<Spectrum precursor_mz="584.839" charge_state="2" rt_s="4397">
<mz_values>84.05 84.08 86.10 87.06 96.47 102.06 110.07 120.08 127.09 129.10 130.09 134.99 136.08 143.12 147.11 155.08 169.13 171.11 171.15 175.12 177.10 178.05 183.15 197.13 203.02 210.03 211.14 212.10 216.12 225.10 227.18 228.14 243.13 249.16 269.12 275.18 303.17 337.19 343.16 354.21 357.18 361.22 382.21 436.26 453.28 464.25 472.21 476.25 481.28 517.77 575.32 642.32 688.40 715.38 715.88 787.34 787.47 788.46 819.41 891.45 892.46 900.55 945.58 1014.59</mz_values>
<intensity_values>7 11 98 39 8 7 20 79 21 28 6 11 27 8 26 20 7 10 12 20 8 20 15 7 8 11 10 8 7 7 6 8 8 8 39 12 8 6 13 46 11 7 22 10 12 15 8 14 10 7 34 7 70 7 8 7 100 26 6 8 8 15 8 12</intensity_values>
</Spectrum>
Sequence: GPNIVLVDSVR - 0.99
Modified residues: none
Elemental formula: C51H89N15O16
Bonds covered: 8 of 10
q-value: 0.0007
From protein: Nuclear pore complex protein Nup98-Nup96 (WBGene00107476, A0A2A6C9K4)
Observed mass: 1167.663 Da
Identified fragments: imm L/I (86.10) | imm N (87.06) | a2 (127.09) | b2 (155.08) | y1 (175.12) | internal-PN (212.10) | internal-NI (228.14) | b3 (269.12) | a4 (354.21) | y3 (361.22) | b4 (382.21) | a5 (453.28) | b5-17 (464.25) | y4 (476.25) | b5 (481.28) | y5 (575.32) | y6 (688.40) | y7 (787.47) | y8 (900.55) | y9 (1014.59)

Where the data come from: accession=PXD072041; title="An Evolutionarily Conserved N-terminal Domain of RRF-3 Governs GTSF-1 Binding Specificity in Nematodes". Species in the dataset: Caenorhabditis briggsae and Pristionchus pacificus. Sample details: material: whole animals (gravid adults); genotype: wild type; treatment: IgG control (rabbit IgG); time: adult; extract: immunoprecipitation. Proteins were digested with trypsin. Note that the data were acquired on Q Exactive Plus with HCD fragmentation.